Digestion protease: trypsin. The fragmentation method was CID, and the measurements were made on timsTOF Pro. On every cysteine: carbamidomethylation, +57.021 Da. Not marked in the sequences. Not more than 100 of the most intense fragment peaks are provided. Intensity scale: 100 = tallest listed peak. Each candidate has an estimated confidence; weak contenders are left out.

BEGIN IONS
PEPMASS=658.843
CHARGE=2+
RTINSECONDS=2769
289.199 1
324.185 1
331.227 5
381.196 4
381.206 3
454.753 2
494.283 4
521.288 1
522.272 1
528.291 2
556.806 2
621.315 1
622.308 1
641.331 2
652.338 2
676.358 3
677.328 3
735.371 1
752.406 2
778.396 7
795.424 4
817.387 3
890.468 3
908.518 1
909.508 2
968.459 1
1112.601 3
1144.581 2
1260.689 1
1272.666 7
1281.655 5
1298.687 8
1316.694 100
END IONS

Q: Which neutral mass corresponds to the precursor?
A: Computed: 1315.671 Da. Method: (m/z − 1.00728) × 2.

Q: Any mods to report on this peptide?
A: None to report.

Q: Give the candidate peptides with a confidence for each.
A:
1) GFGFITFTDRR: 99%

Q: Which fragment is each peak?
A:
* 331.227 = y2
* 454.753 = y7²⁺
* 494.283 = a5
* 522.272 = b5
* 528.291 = y8²⁺
* 556.806 = y9²⁺
* 676.358 = y5-H2O
* 778.396 = y6-NH3
* 795.424 = y6
* 908.518 = y7
* 968.459 = b9-H2O
* 1112.601 = y9
* 1316.694 = prec

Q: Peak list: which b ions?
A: b5.

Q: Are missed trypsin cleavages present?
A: missed=1; after R10.